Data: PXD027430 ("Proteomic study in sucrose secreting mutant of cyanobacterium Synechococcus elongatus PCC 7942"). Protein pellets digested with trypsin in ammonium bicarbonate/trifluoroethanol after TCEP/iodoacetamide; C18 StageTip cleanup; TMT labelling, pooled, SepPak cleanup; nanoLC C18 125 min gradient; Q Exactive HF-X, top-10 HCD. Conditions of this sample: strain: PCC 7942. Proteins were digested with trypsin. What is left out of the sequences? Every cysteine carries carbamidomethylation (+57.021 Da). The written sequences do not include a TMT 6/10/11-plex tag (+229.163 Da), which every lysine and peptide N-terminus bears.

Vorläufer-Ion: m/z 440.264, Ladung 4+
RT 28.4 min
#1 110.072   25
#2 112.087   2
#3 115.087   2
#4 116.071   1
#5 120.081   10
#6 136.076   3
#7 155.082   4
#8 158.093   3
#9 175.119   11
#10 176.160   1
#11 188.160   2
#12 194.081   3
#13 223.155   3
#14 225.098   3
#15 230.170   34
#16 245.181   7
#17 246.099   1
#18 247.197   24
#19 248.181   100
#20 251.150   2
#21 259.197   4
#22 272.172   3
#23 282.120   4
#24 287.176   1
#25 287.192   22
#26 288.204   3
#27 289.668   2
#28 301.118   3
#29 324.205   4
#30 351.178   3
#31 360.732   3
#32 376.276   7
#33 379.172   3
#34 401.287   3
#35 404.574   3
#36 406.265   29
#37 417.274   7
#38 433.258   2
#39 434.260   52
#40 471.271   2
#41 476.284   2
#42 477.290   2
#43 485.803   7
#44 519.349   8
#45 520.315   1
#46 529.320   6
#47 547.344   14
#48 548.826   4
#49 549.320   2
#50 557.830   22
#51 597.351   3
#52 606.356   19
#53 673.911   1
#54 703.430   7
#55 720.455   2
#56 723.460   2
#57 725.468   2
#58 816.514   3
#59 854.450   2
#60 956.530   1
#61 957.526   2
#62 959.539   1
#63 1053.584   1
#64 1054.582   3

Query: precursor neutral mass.
The value is 1757.027 Da, the product of (m/z − 1.00728) and 4.

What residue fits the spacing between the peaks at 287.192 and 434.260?
Spacing 147.068 -> phenylalanine (F), residue mass 147.068.

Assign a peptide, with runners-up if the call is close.
* GFIPGSHISTRK: fairly confident, 90%

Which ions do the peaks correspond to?
110.072 → Imm-H
112.087 → Imm-R-NH3
120.081 → Imm-F
155.082 → internal-PG
223.155 → internal-HI-CO
225.098 → internal-SH
230.170 → whole tag
251.150 → internal-HI
259.197 → a_1
282.120 → internal-GSH
287.192 → b_1
324.205 → y_6+++
360.732 → y_4++
376.276 → y_1
379.172 → internal-PGSH
404.574 → y_9+++
406.265 → a_2
417.274 → y_5++
434.260 → b_2
477.290 → y_6-NH3++
485.803 → y_6++
519.349 → a_3
520.315 → y_7-H2O++
529.320 → y_7++
547.344 → b_3
548.826 → y_8-H2O++
549.320 → y_8-NH3++
557.830 → y_8++
597.351 → y_9-H2O++
606.356 → y_9++
703.430 → y_4-NH3
720.455 → y_4
816.514 → y_5-NH3

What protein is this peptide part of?
Small ribosomal subunit protein bS1 (rpsA, P46228, Synechococcus sp.), residues 143 to 154.

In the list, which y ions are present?
y1, y4, y5, y6, y7, y8 and y9.